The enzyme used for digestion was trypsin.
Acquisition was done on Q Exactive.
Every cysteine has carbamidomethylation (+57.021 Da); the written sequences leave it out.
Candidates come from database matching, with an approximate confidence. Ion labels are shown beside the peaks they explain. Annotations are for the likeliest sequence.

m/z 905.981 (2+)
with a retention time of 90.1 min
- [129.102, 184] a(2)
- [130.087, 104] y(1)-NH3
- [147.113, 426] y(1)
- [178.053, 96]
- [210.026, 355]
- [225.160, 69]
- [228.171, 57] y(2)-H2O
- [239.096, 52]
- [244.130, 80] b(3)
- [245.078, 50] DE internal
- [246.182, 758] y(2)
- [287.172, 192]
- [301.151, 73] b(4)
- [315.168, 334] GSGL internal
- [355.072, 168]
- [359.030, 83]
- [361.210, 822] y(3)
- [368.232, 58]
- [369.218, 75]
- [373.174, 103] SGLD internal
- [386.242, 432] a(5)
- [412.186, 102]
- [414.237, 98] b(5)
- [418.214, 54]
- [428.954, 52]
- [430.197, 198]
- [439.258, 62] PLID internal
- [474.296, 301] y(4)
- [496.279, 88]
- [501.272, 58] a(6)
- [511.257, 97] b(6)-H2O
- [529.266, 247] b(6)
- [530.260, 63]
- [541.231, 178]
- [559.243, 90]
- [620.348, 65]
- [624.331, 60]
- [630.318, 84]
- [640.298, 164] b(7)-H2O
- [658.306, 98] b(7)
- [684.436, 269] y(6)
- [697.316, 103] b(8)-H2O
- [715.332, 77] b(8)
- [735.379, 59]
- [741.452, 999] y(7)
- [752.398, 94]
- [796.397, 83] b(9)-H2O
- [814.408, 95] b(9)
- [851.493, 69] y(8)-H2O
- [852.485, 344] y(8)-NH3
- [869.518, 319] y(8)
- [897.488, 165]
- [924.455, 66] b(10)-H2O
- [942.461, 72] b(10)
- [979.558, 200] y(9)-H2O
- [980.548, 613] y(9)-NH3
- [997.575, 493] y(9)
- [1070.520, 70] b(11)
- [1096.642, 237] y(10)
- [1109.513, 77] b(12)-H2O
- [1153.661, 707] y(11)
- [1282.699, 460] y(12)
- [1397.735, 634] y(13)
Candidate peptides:
1. VGSGLDEGVQQGPLIDVK - 99%
Mods: none
Formula: C78H131N21O28
Theoretical neutral mass: 1809.9472 Da
Matched intensity: 81%
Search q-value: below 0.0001
Measured neutral mass: 1809.947 Da